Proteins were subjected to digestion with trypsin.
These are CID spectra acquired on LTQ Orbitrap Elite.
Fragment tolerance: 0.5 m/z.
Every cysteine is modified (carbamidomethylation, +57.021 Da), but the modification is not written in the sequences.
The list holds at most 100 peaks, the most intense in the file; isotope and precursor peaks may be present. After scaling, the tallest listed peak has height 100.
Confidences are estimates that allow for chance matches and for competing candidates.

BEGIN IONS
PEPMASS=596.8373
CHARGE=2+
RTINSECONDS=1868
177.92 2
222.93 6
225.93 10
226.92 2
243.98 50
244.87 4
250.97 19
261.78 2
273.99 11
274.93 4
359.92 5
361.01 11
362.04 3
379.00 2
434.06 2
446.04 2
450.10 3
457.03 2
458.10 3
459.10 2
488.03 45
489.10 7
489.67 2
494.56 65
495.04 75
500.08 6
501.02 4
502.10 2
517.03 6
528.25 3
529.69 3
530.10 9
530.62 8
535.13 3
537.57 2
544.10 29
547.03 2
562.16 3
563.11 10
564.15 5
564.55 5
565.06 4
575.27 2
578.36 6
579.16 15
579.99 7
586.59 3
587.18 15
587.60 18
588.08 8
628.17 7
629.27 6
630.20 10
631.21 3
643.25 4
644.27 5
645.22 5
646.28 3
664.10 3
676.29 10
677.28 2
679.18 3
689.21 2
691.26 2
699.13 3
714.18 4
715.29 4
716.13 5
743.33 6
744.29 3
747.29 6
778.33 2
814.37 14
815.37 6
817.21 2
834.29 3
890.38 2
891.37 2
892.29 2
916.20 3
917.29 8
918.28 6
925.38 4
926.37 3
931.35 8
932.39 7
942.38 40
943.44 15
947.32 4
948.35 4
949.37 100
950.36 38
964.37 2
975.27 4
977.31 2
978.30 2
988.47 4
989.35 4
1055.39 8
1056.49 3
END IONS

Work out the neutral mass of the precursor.
A neutral mass of 1191.660 Da follows from (m/z − 1.00728) × 2.

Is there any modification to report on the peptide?
No reportable modification.

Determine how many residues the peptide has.
The peptide has 11 residues.

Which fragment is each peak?
y2 243.98, y4 446.04, y6 630.20, y7 743.33, y8 814.37, y9 942.38, y10 1055.39, b2 250.97, b3 379.00, b4 450.10, b5 563.11, b6 676.29, b7 747.29, b8 834.29, b9 949.37, y2-H2O 225.93, y5-NH3 500.08, y9-NH3 925.38, b3-H2O 361.01, b9-H2O 931.35, a2 222.93, parent-H2O(2+) 587.60, b5+i 564.15, y6+i 631.21, b6+i 677.28, y7+i 744.29, y8+i 815.37, y9-NH3+i 926.37, y9+i 943.44, b9+i 950.36, y10+i 1056.49

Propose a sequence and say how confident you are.
HLQALIASDPK (99%)

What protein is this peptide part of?
Tetratricopeptide repeat protein (A4U53_27640, A0A179BKG0, Rhizobium leguminosarum), residues 380 to 390 (other genes whose proteins hold it: 19).

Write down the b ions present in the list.
b2, b3, b4, b5, b6, b7, b8 and b9.

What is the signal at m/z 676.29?
The peak at m/z 676.29 is the ion b6, which here means the first 6 residues (HLQALI), charge 1+.